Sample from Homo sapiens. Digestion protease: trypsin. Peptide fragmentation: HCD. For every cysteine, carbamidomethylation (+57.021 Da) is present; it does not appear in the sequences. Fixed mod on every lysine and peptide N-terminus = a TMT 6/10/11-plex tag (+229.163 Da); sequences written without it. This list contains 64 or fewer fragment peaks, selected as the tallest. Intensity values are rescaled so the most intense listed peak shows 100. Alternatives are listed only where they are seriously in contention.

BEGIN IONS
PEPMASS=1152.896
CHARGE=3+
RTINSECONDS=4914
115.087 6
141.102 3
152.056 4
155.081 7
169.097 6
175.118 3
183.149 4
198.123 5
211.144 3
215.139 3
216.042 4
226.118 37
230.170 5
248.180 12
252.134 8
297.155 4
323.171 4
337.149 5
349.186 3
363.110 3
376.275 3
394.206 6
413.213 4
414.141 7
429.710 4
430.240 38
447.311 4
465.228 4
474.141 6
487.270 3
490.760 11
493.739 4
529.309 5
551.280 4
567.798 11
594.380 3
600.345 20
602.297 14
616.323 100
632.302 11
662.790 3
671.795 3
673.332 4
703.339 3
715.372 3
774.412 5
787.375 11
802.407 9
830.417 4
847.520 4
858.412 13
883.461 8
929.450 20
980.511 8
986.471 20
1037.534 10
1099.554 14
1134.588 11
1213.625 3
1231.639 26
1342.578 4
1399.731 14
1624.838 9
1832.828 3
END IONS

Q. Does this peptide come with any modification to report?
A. Yes, it is modified: phosphorylation on Y10.

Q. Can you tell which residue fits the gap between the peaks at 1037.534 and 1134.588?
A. The gap amounts to 97.054; the matching residue is proline (P) at residue mass 97.053.

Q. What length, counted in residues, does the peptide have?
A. 31 amino acid residues.

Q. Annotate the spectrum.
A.
175.118	y1
430.240	y4
529.309	y5
600.345	y6
715.372	y7
883.461	y9
980.511	y10
490.760	y10²⁺
1037.534	y11
1134.588	y12
567.798	y12²⁺
1231.639	y13
616.323	y13²⁺
1399.731	y15
1624.838	y17
487.270	b2
602.297	b3
673.332	b4
787.375	b5
858.412	b6
929.450	b7
986.471	b8
1099.554	b9
1342.578	b10
1832.828	b14
413.213	y4-NH3
349.186	y7-H2O²⁺
1213.625	y13-H2O
830.417	a6
141.102	internal-PA-CO
155.081	internal-PG
169.097	internal-PA
198.123	internal-PQ-CO
215.139	internal-TL
226.118	internal-PQ
252.134	internal-PPG
297.155	internal-QPA
323.171	internal-PQP
394.206	internal-PQPA
414.141	internal-GLY[Phospho]
551.280	internal-PPADAV
216.042	imm Y(ph)
230.170	tag ion

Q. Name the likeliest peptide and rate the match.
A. EQDANAAGLY[Phospho]FTLEPQPAPPGPPADAVPTGR [almost certain]

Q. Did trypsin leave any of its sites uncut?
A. No missed cleavages.

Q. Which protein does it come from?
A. Sterile alpha motif domain-containing protein 5 (SAMD5, Q5TGI4), residues 64 to 94.